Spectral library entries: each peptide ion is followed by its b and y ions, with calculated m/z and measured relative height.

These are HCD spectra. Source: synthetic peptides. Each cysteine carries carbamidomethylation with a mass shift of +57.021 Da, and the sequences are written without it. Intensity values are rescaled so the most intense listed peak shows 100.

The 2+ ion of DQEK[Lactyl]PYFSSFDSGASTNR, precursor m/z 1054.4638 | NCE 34
175.119=15.0 <y1>,
244.093=37.2 <b2>,
373.135=27.0 <b3>,
477.242=4.8 <y4>,
605.300=5.5 <y6>,
692.332=31.8 <y7>,
807.359=3.3 <y8>,
954.428=5.7 <y9>,
1041.460=12.8 <y10>,
1128.492=27.7 <y11>,
1275.560=20.2 <y12>,
1438.623=6.9 <y13>,
1535.676=100.0 <y14>

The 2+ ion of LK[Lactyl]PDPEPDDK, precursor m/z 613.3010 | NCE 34
147.113=17.0 <y1>,
262.140=14.1 <y2>,
314.207=35.3 <b2>,
350.661=2.0 <y6^2>,
377.167=1.3 <y3>,
456.701=4.8 <y8^2>,
474.219=76.8 <y4>,
556.759=5.6 <y9^2>,
603.262=2.9 <y5>,
623.340=1.2 <b5>,
700.315=100.0 <y6>,
815.342=7.9 <y7>,
912.395=80.6 <y8>,
964.462=0.8 <b8>,
1112.511=1.4 <y9>

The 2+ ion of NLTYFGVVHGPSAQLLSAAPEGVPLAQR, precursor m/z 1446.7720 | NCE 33
175.119=50.8 <y1>,
228.134=35.1 <b2>,
584.352=91.7 <y5>,
740.441=59.0 <y7>,
966.537=100.0 <y9>,
1000.040=78.0 <y20^2>,
1031.531=45.2 <b9>,
1088.552=50.0 <b10>,
1195.643=39.2 <y12>,
1308.727=51.7 <y13>,
1804.992=36.5 <y18>,
1862.013=99.0 <y19>

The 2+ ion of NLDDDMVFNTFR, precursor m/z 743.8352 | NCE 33
175.119=14.4 <y1>,
228.134=25.3 <b2>,
322.187=6.5 <y2>,
343.161=5.4 <b3>,
423.235=7.9 <y3>,
458.188=2.7 <b4>,
537.278=17.7 <y4>,
573.215=4.8 <b5>,
684.346=60.2 <y5>,
704.256=1.3 <b6>,
783.415=41.8 <y6>,
803.324=0.8 <b7>,
914.455=36.0 <y7>,
1029.482=32.0 <y8>,
1144.509=40.9 <y9>,
1259.536=100.0 <y10>,
1372.620=2.0 <y11>

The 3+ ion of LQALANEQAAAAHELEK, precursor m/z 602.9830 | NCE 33
147.113=25.8 <y1>,
242.150=100.0 <b2>,
276.155=11.6 <y2>,
313.187=51.5 <b3>,
328.174=4.4 <y5^2>,
363.693=2.4 <y6^2>,
389.239=12.0 <y3>,
399.211=3.8 <y7^2>,
426.271=7.8 <b4>,
434.730=6.7 <y8^2>,
470.248=6.3 <y9^2>,
497.308=2.7 <b5>,
518.282=19.6 <y4>,
534.278=3.5 <y10^2>,
598.799=7.5 <y11^2>,
611.351=5.4 <b6>,
655.341=39.6 <y5>,
655.820=18.7 <y12^2>,
691.339=28.1 <y13^2>,
726.378=40.8 <y6>,
740.394=2.4 <b7>,
747.881=12.0 <y14^2>,
783.400=26.5 <y15^2>,
797.415=56.4 <y7>,
868.452=69.5 <y8>,
939.489=79.7 <y9>,
1067.548=29.9 <y10>,
1196.591=20.7 <y11>,
1310.634=11.2 <y12>,
1381.671=10.1 <y13>

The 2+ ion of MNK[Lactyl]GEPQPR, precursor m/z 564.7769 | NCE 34
175.119=100.0 <y1>,
246.091=7.7 <b2>,
272.172=24.9 <y2>,
442.235=13.5 <y7^2>,
446.207=8.8 <b3>,
497.283=81.8 <y4>,
626.326=12.9 <y5>,
683.347=39.1 <y6>,
883.463=32.3 <y7>,
997.506=10.5 <y8>

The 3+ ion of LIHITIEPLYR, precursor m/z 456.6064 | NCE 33
175.119=22.0 <y1>,
227.175=4.4 <b2>,
274.663=25.5 <y4^2>,
338.182=23.1 <y2>,
339.184=4.1 <y5^2>,
346.229=3.5 <b6^2>,
364.234=37.1 <b3>,
451.266=29.1 <y3>,
477.318=11.1 <b4>,
548.319=100.0 <y4>,
578.366=25.8 <b5>,
677.362=5.6 <y5>,
691.450=3.6 <b6>,
790.446=1.6 <y6>,
820.493=1.9 <b7>

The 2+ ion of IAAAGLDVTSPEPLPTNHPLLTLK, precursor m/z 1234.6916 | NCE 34
147.113=36.7 <y1>,
185.128=81.3 <b2>,
256.166=80.2 <b3>,
361.245=34.2 <y3>,
384.224=90.5 <b5>,
474.329=21.4 <y4>,
612.335=37.7 <b7>,
684.465=100.0 <y6>,
1133.668=44.4 <y10>,
1343.805=43.8 <y12>,
1569.900=34.0 <y14>

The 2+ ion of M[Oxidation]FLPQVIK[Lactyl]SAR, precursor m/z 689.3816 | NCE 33
175.119=8.1 <y1>,
246.156=1.0 <y2>,
295.111=26.2 <b2>,
333.188=2.2 <y3>,
408.195=27.7 <b3>,
485.788=8.0 <y8^2>,
533.304=3.9 <y4>,
646.388=6.3 <y5>,
745.457=7.2 <y6>,
873.515=3.9 <y7>,
970.568=100.0 <y8>,
1083.652=8.0 <y9>,
1230.720=1.2 <y10>

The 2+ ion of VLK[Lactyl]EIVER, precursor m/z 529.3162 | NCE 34
175.119=17.8 <y1>,
213.160=13.2 <b2>,
304.162=5.9 <y2>,
403.230=14.3 <y3>,
413.276=10.4 <b3>,
423.240=12.0 <y6^2>,
479.782=10.4 <y7^2>,
516.314=29.3 <y4>,
542.318=3.4 <b4>,
645.357=70.7 <y5>,
655.403=0.7 <b5>,
845.473=100.0 <y6>,
958.557=19.4 <y7>

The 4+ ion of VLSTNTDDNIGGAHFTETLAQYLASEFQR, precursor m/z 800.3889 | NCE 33
175.119=34.8 <y1>,
213.160=18.0 <b2>,
300.192=3.4 <b3>,
303.178=4.9 <y2>,
369.182=2.7 <y6^2>,
401.239=1.4 <b4>,
450.246=16.8 <y3>,
507.256=1.7 <y8^2>,
515.282=2.6 <b5>,
579.289=11.2 <y4>,
666.321=52.8 <y5>,
713.870=3.2 <y12^2>,
737.358=100.0 <y6>,
850.442=44.9 <y7>,
886.908=3.6 <b17^2>,
937.432=8.5 <b18^2>,
960.427=3.3 <b9>,
993.974=3.5 <b19^2>,
1013.505=36.7 <y8>,
1029.492=4.7 <b20^2>,
1073.511=2.6 <b10>,
1093.522=2.3 <b21^2>,
1141.564=7.8 <y9>,
1212.601=5.7 <y10>

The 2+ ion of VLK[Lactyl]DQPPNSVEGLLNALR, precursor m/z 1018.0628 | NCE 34
175.119=7.4 <y1>,
213.160=4.3 <b2>,
288.203=3.2 <y2>,
359.240=4.2 <y3>,
413.276=19.7 <b3>,
473.283=8.8 <y4>,
528.303=8.1 <b4>,
586.367=8.5 <y5>,
640.330=0.4 <b11^2>,
641.859=5.5 <y12^2>,
656.361=3.1 <b5>,
690.386=54.8 <y13^2>,
699.451=2.0 <y6>,
753.414=1.2 <b6>,
754.415=0.8 <y14^2>,
756.473=18.4 <y7>,
885.515=19.0 <y8>,
984.584=8.9 <y9>,
1071.616=9.6 <y10>,
1150.610=0.4 <b10>,
1185.659=6.0 <y11>,
1282.711=33.5 <y12>,
1379.764=100.0 <y13>,
1507.823=7.3 <y14>,
1622.850=12.5 <y15>,
1822.966=0.9 <y16>

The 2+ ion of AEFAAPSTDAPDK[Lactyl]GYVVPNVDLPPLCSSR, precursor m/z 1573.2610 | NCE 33
175.119=70.1 <y1>,
201.087=73.4 <b2>,
348.155=100.0 <b3>,
419.193=90.2 <b4>

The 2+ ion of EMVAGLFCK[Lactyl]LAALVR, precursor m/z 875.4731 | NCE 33
175.119=100.0 <y1>,
261.090=29.1 <b2>,
274.187=25.9 <y2>,
360.159=29.4 <b3>,
387.271=16.2 <y3>,
458.309=34.2 <y4>,
529.346=49.2 <y5>,
748.370=25.7 <b7>